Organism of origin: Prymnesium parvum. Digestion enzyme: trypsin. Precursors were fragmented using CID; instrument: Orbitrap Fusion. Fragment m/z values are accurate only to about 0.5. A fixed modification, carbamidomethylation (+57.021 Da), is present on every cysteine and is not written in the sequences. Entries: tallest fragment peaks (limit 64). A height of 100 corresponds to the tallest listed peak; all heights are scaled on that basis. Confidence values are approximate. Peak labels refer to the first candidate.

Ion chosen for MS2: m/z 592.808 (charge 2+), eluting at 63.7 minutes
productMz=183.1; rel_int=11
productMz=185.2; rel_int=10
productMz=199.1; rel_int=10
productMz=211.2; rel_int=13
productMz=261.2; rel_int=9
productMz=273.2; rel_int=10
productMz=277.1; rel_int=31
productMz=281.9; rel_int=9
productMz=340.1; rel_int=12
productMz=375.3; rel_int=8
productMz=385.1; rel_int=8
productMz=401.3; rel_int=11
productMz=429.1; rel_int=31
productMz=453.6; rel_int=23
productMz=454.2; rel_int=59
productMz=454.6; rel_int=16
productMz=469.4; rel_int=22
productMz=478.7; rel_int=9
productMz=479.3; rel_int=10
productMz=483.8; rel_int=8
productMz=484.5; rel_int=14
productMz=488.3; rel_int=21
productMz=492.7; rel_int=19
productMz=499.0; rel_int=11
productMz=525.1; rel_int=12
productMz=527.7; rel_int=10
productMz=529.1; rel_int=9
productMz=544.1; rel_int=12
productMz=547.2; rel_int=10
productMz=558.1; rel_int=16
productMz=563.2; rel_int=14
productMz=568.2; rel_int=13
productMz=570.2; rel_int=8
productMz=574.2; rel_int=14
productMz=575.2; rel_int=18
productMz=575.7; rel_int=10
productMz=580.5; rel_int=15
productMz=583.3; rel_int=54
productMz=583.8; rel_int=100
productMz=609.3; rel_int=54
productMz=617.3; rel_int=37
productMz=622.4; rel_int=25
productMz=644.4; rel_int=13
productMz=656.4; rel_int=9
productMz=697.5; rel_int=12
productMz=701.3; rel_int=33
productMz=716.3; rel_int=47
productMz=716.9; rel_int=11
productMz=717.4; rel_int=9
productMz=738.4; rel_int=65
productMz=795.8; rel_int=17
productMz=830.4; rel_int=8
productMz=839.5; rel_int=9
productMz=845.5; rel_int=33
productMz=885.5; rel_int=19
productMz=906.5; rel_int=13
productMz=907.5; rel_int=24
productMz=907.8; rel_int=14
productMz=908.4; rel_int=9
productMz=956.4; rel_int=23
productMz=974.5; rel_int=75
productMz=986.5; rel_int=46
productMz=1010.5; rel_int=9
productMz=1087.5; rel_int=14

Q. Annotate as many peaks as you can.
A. 488.3 is y4, 617.3 is y5, 716.3 is y6, 845.5 is y7, 974.5 is y8, 1087.5 is y9, 211.2 is b2, 340.1 is b3, 469.4 is b4, 568.2 is b5, 697.5 is b6, 1010.5 is b9, 183.1 is a2, 583.8 is prec-H2O++

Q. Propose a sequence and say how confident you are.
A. PLEEVEAIER (99%)

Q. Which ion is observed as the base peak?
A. m/z 583.8 is prec-H2O++: the whole peptide after loss of water.

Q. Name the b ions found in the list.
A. b2, b3, b4, b5, b6 and b9.

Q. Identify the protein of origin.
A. Uncharacterized protein (AB1Y20_005434, A0AB34J694), residues 311 to 320.

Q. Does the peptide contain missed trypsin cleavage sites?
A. Missed cleavages: none.